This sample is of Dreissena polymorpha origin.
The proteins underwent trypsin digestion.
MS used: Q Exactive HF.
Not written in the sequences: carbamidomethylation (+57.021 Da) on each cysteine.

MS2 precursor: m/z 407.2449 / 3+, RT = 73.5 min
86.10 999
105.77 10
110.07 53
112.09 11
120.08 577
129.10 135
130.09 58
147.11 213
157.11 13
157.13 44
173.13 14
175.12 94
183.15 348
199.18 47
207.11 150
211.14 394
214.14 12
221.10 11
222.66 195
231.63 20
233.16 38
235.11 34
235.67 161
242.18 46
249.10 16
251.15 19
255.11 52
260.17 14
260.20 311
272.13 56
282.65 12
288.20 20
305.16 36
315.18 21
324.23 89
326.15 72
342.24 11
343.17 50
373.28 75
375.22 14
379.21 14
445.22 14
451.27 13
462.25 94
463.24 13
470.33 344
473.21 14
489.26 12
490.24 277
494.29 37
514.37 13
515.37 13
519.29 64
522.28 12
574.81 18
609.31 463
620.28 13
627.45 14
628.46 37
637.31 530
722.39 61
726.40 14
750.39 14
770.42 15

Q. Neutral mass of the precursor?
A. 1218.713 Da, found by subtracting 1.00728 from the m/z and multiplying the difference by 3.

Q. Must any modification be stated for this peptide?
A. No reportable modification.

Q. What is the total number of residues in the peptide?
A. It contains 10 residues.

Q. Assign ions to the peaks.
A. 147.11 = y(1) +K, 260.20 = y(2) +I, 373.28 = y(3) +I, 470.33 = y(4) +P, 235.67 = y(4)++, 272.13 = b(2) +DR, 343.17 = b(3) +A, 490.24 = b(4) +F, 637.31 = b(5) +F, 750.39 = b(6) +I, 129.10 = y(1)-H2O, 130.09 = y(1)-NH3, 242.18 = y(2)-H2O, 255.11 = b(2)-NH3, 326.15 = b(3)-NH3, 473.21 = b(4)-NH3, 620.28 = b(5)-NH3, 315.18 = a(3), 462.25 = a(4), 609.31 = a(5), 722.39 = a(6), 183.15 = internal IP-CO, 211.14 = internal IP, 324.23 = internal IPI, 375.22 = internal RAF, 522.28 = internal RAFF, 86.10 = imm. L/I, 112.09 = imm. R-NH3, 120.08 = imm. F

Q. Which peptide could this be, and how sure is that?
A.
#1 DRAFFIPIIK - 0.99

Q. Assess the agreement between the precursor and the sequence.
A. The calculated m/z is 407.2448, so the error is +0.3 ppm.

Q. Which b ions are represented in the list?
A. b2, b3, b4, b5 and b6.

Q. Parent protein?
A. Glucosylceramidase (DPMN_085471, A0A9D4BLY6), residues 150 to 159.

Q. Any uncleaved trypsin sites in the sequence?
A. The chain stayed uncut after R2, which makes 1.